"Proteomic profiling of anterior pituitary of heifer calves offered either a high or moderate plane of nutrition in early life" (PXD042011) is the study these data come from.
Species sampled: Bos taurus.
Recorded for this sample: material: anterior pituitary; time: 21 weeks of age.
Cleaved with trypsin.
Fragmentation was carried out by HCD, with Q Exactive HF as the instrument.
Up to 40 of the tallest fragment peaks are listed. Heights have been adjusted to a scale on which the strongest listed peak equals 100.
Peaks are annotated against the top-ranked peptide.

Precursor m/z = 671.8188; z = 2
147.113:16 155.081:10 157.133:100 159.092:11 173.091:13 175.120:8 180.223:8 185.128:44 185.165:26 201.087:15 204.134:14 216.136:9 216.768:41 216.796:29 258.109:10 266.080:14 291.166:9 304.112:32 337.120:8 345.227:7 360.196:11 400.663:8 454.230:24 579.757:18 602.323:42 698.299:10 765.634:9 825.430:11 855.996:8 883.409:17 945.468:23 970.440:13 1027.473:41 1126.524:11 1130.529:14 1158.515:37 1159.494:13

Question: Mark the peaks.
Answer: y1 = 147.113; a2 = 157.133; b2 = 185.128; y2 = 204.134; y3 = 291.166; y4 = 454.230; y11 2+ = 579.757; y6 = 698.299; y8 = 883.409; y9 = 970.440; y10 = 1027.473; y11 = 1158.515

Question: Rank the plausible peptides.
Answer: AIMGSGKEDYSGK (secure)